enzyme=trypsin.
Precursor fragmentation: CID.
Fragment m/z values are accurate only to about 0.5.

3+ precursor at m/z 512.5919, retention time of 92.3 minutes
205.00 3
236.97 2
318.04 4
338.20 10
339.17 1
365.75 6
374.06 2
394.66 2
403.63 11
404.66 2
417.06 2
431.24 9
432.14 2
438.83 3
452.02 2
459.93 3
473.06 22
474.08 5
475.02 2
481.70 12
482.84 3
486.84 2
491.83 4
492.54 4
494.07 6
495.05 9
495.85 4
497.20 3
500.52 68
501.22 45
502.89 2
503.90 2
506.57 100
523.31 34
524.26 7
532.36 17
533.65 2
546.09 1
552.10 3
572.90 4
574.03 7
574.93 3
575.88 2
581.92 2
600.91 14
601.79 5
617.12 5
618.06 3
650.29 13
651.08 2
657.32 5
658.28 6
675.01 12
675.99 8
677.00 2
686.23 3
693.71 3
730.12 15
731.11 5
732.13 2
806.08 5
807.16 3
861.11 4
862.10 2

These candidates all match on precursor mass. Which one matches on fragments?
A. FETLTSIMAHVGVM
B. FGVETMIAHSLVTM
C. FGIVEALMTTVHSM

FGIVEALMTTVHSM, choice C. Matched b and y ions by option: 3 for A, 5 for B and 19 for C.

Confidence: secure
Marked peaks:
* 205.00 = b2
* 318.04 = b3
* 338.20 = y6++
* 374.06 = y3
* 403.63 = y7++
* 417.06 = b4
* 431.24 = b8++
* 473.06 = y4
* 474.08 = y4 isotope
* 481.70 = b9++
* 506.57 = precursor-H2O+++
* 523.31 = b10-H2O++
* 532.36 = b10++
* 574.03 = y5
* 574.93 = y5 isotope
* 600.91 = y11-H2O++
* 617.12 = b6
* 650.29 = b12++
* 675.01 = y6
* 693.71 = b13++
* 730.12 = b7
* 731.11 = b7 isotope
* 806.08 = y7
* 807.16 = y7 isotope
* 861.11 = b8
* 862.10 = b8 isotope